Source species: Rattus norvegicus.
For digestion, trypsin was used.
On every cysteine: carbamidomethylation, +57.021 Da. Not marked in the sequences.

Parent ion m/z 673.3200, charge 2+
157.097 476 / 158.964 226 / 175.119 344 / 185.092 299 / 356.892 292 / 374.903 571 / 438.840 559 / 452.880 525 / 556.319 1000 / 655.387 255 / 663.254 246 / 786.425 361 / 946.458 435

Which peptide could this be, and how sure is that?
1. SPSQCMVPANVR (prob. 0.99)

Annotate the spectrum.
556.319 -> y5, 157.097 -> a2, 946.458 -> y8, 786.425 -> y7, 175.119 -> y1, 185.092 -> b2, 655.387 -> y6

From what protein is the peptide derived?
Trefoil factor 3 (Tff3, Q03191), residues 29 to 40.